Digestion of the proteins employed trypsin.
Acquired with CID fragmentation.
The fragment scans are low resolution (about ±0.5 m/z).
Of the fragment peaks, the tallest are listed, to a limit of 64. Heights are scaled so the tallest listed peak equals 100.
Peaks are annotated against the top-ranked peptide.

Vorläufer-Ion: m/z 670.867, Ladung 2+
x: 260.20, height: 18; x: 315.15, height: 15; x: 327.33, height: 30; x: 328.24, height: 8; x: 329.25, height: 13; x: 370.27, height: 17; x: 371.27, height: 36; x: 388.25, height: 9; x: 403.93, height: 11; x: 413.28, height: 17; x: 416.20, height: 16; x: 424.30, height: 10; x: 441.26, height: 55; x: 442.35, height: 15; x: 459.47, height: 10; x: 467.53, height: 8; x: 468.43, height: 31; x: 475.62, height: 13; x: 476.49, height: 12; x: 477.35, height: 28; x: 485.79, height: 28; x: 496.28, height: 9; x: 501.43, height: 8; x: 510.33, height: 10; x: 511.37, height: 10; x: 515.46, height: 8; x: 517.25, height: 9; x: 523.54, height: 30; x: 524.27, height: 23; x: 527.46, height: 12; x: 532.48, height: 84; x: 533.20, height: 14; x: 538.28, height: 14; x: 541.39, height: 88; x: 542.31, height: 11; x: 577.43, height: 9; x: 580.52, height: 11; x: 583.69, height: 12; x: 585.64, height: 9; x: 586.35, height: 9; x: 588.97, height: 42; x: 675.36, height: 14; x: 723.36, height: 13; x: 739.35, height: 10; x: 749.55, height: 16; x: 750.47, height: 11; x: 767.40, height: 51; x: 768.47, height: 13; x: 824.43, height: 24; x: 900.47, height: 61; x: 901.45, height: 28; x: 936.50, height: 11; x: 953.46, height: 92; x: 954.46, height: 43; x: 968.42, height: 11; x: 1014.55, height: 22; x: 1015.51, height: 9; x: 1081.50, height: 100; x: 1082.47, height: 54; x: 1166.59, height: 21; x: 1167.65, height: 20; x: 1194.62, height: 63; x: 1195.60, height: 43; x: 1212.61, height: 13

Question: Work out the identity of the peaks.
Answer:
y2: 260.20
y3: 388.25
y4: 517.25
y6: 675.36
y8: 900.47
y9: 1014.55
b3: 327.33
b4: 441.26
b5: 538.28
b7: 767.40
b8: 824.43
b9: 953.46
b9(2+): 477.35
b10: 1081.50
b10(2+): 541.39
b11: 1194.62
y3-H2O: 370.27
y3-NH3: 371.27
b4-NH3: 424.30
b9-NH3: 936.50
a4: 413.28
a5: 510.33
a11: 1166.59
b4 M+1: 442.35
b7 M+1: 768.47
y8 M+1: 901.45
b9 M+1: 954.46
y9 M+1: 1015.51
b10 M+1: 1082.47
b11 M+1: 1195.60

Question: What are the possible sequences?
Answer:
1. IGRNPQTGEQIK - 99%

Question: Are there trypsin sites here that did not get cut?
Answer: It contains 1, located after R3.

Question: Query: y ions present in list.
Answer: y2, y3, y4, y6, y8 and y9.

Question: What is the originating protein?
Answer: Integration host factor subunit alpha (ihfA, Q6MMJ0, Bdellovibrio bacteriovorus), residues 59 to 70.

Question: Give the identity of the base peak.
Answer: Ion: b10. m/z: 1081.50. Corresponds to the first 10 residues (IGRNPQTGEQ), charge 1+.